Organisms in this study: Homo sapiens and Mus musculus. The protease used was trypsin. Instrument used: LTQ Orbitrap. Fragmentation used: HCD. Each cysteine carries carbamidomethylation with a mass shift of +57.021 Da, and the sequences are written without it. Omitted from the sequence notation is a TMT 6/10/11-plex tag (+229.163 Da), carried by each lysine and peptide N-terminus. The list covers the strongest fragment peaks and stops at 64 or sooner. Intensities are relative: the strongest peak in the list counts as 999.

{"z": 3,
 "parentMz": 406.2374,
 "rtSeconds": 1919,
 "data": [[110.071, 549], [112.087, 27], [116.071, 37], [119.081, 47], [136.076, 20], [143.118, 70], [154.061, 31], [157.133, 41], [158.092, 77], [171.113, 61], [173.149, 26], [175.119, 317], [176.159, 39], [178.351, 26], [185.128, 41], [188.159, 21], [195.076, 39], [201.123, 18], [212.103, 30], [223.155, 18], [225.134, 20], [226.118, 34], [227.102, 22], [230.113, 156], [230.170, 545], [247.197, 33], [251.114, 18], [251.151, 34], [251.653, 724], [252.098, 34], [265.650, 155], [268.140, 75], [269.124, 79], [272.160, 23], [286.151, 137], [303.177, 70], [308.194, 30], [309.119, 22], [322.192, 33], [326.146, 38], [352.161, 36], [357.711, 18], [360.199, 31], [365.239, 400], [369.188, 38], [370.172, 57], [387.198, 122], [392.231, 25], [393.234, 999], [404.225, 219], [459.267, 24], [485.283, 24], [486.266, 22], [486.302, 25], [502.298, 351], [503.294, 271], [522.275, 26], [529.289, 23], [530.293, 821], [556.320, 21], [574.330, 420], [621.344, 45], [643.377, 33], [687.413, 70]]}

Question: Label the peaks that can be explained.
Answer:
- 175.119: y1 +R
- 303.177: y2 +Q
- 404.225: y3 +T
- 503.294: y4 +V
- 574.330: y5 +A
- 687.413: y6 +L
- 393.234: b1 +Y
- 530.293: b2 +H
- 265.650: b2++
- 643.377: b3 +L
- 322.192: b3++
- 357.711: b4++ +A
- 158.092: y1-NH3
- 286.151: y2-NH3
- 387.198: y3-NH3
- 485.283: y4-H2O
- 486.266: y4-NH3
- 556.320: y5-H2O
- 365.239: a1
- 502.298: a2
- 143.118: internal-AV-CO
- 157.133: internal-LA-CO
- 171.113: internal-AV
- 185.128: internal-LA
- 201.123: internal-VT
- 212.103: internal-TQ-H2O
- 223.155: internal-HL-CO
- 230.113: internal-TQ
- 251.151: internal-HL
- 272.160: internal-AVT
- 110.071: imm(H)
- 112.087: imm(R-NH3)
- 136.076: imm(Y)
- 230.170: tag ion

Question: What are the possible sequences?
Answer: YHLAVTQR, probability 99%

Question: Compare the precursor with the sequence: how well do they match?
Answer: By calculation the m/z is 406.2382, which means an error of -1.9 ppm.